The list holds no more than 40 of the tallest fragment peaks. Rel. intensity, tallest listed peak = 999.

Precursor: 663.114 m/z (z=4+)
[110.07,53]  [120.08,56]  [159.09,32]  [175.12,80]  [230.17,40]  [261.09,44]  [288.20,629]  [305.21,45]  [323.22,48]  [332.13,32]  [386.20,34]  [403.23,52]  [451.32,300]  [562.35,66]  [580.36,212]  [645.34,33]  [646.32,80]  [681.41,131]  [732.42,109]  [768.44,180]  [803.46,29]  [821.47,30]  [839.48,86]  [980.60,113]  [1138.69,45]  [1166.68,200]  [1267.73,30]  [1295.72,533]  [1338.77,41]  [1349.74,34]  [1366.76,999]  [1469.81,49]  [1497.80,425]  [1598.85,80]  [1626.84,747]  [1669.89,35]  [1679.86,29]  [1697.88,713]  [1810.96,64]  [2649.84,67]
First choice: [TMTpro]-EK[TMTpro]NWEAMEALASTEK[TMTpro]
Probability: 99%
Elemental formula: C98[13C]21H192N22[15N]6O36S | Theoretical neutral mass: 2648.4301 Da | Protein match: Kinectin 1 (Ktn1, A0A8I6A4W2) | Protein positions: 1008-1022 | Organism: Rattus norvegicus | Order taken from the database: E1-N3
Peak identities: b6 at 1366.76 | b8 at 1626.84 | b9 at 1697.88 | b5 at 1295.72 | b7 at 1497.80 | y1 at 451.32 | y2 at 580.36 | b4 at 1166.68 | y4 at 768.44 | y3 at 681.41 | b3 at 980.60 | y5 at 839.48 | a8 at 1598.85 | y2-H2O at 562.35 | b10 at 1810.96 | a7 at 1469.81 | tag ion at 305.21 | a4 at 1138.69 | internal ME at 261.09 | a6 at 1338.77 | a9 at 1669.89 | b6-NH3 at 1349.74 | immonium W at 159.09 | internal EAM at 332.13 | a5 at 1267.73 | y5-H2O at 821.47 | b9-H2O at 1679.86

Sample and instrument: The sample comes from Rattus norvegicus. The sample: material: hippocampus; time: aged (70 weeks old at start); tmt mix: ethanol gavage and water gavage rats; fraction: 2. The enzyme used for digestion was trypsin. Acquisition was done on Q Exactive HF.